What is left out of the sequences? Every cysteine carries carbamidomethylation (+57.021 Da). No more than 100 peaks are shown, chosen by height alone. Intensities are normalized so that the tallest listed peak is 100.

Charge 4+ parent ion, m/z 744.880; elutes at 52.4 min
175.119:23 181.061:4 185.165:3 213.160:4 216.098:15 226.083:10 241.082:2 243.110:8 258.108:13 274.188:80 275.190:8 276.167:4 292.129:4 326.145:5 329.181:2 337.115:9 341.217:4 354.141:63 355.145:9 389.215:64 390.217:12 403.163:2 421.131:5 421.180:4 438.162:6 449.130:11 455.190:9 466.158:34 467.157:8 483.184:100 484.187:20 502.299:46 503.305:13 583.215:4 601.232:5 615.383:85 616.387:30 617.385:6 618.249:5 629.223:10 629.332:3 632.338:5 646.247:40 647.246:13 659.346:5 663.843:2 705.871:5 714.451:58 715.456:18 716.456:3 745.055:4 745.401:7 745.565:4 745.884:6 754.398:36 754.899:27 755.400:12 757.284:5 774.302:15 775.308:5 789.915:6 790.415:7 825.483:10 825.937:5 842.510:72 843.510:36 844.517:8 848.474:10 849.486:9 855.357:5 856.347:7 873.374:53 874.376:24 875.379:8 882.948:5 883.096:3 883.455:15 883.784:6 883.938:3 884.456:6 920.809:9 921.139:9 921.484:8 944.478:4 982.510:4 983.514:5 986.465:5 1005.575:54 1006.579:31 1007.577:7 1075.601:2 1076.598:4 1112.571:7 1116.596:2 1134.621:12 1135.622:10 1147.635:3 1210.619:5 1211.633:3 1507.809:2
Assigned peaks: 175.12 [y1 +R] | 274.19 [y2 +V] | 389.22 [y3 +D] | 502.30 [y4 +L] | 615.38 [y5 +L] | 714.45 [y6 +V] | 842.51 [y7 +Q] | 1005.58 [y8 +Y] | 1134.62 [y9 +E] | 216.10 [b2 +SQ] | 329.18 [b3 +L] | 986.47 [b16++] | 825.48 [y7-NH3] | 1116.60 [y9-H2O] | 185.17 [int(VL-CO)] | 213.16 [int(VL)] | 258.11 [int(QE)] | 292.13 [int(YQ)] | 341.22 [int(QVL)] | 275.19 [y2 13C] | 390.22 [y3 13C] | 503.31 [y4 13C] | 616.39 [y5 13C] | 617.39 [y5 13C2] | 715.46 [y6 13C] | 716.46 [y6 13C2] | 843.51 [y7 13C] | 844.52 [y7 13C2] | 1006.58 [y8 13C] | 1007.58 [y8 13C2] | 1135.62 [y9 13C]
Assignment: SQLAEIRCDLERQN(+0.98)QEYQVLLDVR (40%); else SQLAEIRCDLERQNQ(+0.98)EYQVLLDVR (20%); else SQLAEIRCDLERQ(+0.98)NQEYQVLLDVR (20%); else SQLAEIRCDLERQNQEYQVLLDVR at M+1 (5%)
Protein: Keratin, type I cuticular Ha4 (KRT34, O76011) | Protein positions: 323-346 | Neutral mass: 2975.491 Da

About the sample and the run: Sample source (organism): Homo sapiens. Fragmentation mode: HCD.